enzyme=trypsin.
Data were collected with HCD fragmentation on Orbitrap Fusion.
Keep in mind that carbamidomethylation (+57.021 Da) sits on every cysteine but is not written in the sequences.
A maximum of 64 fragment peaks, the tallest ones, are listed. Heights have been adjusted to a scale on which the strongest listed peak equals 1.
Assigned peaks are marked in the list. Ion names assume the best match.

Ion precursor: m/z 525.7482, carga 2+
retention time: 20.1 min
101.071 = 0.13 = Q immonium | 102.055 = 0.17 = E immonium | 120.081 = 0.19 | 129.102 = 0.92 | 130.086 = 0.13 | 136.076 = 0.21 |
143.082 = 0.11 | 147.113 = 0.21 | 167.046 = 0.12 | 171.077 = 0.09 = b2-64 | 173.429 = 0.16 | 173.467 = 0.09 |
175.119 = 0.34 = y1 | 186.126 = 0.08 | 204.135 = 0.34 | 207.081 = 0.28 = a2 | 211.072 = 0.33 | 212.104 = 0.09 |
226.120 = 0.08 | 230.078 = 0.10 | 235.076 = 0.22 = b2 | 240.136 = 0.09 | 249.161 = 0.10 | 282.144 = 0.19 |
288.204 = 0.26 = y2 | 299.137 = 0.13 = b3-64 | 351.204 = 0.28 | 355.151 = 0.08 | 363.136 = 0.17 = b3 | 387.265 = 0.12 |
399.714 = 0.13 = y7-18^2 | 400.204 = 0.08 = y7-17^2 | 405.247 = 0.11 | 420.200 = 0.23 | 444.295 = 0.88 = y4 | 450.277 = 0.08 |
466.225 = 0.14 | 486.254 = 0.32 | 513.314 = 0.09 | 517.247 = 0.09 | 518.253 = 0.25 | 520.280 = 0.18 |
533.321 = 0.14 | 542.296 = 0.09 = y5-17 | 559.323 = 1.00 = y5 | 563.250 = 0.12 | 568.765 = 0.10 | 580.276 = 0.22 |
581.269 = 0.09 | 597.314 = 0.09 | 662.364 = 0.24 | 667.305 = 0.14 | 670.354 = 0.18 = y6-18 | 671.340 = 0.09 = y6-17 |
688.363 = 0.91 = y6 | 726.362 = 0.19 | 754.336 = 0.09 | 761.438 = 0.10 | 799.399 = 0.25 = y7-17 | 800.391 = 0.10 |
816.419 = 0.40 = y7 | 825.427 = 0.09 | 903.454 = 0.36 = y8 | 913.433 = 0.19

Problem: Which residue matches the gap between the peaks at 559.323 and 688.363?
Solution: The separation is 129.040, consistent with glutamate (E) at residue mass 129.043.

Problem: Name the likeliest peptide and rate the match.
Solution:
#1 M[+15.9949]SQEN[+0.9840]GVLR - firm

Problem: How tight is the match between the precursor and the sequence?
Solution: Error in ppm: +0.7 (calculated m/z 525.7479).